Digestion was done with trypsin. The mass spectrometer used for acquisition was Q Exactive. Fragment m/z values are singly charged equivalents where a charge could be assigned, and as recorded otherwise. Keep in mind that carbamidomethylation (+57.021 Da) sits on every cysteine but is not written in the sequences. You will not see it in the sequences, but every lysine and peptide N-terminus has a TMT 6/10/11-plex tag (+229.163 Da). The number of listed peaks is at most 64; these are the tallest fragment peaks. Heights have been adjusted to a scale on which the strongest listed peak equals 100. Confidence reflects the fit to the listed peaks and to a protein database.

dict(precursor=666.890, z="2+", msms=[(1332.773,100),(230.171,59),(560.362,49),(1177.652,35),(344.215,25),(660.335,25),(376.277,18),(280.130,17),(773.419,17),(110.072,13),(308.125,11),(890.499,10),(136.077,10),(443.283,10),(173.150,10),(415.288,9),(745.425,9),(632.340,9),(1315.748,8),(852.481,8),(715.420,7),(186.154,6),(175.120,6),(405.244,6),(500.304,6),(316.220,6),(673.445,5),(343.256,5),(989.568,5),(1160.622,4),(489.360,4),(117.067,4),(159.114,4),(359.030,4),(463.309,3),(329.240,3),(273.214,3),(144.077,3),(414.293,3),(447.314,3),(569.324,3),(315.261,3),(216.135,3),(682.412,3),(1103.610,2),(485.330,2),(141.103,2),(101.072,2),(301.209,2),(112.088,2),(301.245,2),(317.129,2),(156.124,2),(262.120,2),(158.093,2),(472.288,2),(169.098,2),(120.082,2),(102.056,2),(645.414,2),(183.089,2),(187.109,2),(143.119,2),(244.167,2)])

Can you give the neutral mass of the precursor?
Using (m/z − 1.00728) × 2, the mass is 1331.765 Da.

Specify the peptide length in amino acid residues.
Length: 8 residues.

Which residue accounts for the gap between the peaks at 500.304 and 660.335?
Spacing 160.031 -> cysteine (C) with carbamidomethylation, residue mass 160.031.

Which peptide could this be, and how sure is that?
NVGCIPSK, 0.99

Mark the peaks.
ion	m/z
cleaved tag	230.171
a1	316.220
VGC internal	317.129
b1	344.215
y1	376.277
a2	415.288
b2	443.283
y2	463.309
b3	500.304
y3	560.362
a4	632.340
b4	660.335
y4	673.445
a5	745.425
b5	773.419
y6	890.499
y7	989.568
prec	1332.773